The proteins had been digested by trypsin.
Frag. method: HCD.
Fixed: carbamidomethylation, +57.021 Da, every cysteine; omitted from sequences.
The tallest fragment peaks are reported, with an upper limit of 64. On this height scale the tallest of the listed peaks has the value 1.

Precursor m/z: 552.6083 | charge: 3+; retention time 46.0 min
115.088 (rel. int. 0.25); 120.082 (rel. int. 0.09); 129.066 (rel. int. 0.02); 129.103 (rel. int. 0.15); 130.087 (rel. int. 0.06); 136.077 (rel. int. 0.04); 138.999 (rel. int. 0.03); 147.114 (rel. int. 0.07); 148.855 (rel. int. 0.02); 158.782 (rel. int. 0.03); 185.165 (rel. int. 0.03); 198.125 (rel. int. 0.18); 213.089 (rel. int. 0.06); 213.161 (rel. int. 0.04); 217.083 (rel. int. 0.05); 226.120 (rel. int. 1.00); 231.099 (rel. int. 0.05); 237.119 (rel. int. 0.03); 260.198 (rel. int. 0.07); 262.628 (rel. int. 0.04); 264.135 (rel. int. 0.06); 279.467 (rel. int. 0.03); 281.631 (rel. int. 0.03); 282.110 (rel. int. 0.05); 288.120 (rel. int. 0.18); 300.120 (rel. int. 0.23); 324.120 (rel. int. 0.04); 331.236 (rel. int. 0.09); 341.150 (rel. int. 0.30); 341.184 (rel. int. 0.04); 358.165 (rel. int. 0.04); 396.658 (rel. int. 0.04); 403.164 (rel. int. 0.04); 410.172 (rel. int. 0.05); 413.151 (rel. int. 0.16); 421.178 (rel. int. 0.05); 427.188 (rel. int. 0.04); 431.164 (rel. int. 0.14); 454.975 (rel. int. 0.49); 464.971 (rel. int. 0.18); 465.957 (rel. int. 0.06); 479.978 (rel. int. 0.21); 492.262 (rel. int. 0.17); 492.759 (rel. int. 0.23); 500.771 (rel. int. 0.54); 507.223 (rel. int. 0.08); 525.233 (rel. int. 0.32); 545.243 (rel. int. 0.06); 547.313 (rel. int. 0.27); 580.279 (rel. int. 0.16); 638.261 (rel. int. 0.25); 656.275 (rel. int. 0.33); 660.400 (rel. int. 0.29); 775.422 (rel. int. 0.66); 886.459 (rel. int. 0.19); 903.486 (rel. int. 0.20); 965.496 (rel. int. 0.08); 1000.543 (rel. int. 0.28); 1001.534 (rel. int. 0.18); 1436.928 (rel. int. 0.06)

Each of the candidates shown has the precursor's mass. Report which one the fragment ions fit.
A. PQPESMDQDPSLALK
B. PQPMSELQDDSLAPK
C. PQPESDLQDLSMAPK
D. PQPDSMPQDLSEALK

D
The b and y ion matches total 4 for A, 2 for B, 2 for C and 12 for D.

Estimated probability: 99%
Annotated peaks: {"129.103": "y1-H2O", "130.087": "y1-NH3", "147.114": "y1", "198.125": "a2", "213.089": "int(PD)", "217.083": "int(SE)", "226.120": "b2", "260.198": "y2", "282.110": "int(PDS-H2O)", "288.120": "int(SEA)", "300.120": "int(PDS)", "331.236": "y3", "341.150": "int(QPD)", "421.178": "b4-NH3", "431.164": "int(PDSM)", "492.262": "y9-NH3++", "500.771": "y9++", "507.223": "b5-H2O", "525.233": "b5", "547.313": "y5", "638.261": "b6-H2O", "656.275": "b6", "660.400": "y6", "775.422": "y7", "886.459": "y8-NH3", "903.486": "y8", "1000.543": "y9"}